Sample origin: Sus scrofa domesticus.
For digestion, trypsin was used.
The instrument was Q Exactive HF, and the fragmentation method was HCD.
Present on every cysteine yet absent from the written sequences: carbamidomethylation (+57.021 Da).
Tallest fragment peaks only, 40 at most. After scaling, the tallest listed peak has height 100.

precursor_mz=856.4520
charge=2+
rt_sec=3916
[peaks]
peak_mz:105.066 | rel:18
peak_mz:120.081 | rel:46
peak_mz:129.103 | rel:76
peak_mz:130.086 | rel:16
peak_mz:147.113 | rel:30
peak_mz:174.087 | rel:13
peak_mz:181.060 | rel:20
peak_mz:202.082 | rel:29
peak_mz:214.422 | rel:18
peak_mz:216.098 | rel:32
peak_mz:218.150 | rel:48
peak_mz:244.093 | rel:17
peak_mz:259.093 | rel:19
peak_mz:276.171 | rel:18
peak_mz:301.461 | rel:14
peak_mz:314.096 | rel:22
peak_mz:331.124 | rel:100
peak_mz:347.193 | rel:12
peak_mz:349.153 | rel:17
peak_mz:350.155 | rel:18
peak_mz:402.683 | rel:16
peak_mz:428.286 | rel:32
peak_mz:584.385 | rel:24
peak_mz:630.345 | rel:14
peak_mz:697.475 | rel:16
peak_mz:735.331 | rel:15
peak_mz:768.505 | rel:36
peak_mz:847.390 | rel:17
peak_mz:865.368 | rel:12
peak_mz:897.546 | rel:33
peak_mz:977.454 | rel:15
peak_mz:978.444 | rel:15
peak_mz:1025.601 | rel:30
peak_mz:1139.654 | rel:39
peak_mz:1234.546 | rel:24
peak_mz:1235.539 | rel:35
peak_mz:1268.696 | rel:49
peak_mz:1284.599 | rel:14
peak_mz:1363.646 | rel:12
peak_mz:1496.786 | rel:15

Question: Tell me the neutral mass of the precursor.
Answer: 1710.889 Da, which is the difference m/z − 1.00728 multiplied by 2.

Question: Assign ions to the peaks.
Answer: y1 +K (147.113) | y2 +A (218.150) | y4 +PL (428.286) | y5 +R (584.385) | y6 +L (697.475) | y7 +A (768.505) | y8 +E (897.546) | y9 +Q (1025.601) | y10 +N (1139.654) | y11 +E (1268.696) | y13 +DI (1496.786) | b2 +SQ (216.098) | b3 +D (331.124) | b11 (1284.599) | y1-H2O (129.103) | y1-NH3 (130.086) | b3-NH3 (314.096) | b12-H2O (1363.646) | internal QD (244.093)

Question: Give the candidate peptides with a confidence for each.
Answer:
- SQDIENQEALRPLAK (confident, 99%)

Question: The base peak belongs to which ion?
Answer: m/z 331.124: b3, the first 3 residues (SQD), charge 1+.

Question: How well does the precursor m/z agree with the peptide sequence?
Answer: Since the calculated m/z is 856.4523, the error works out to -0.4 ppm.

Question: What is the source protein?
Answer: Nestin (NES, I3LNY6), residues 819 to 833 (shared; other genes: 2).

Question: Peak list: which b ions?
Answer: b2, b3 and b11.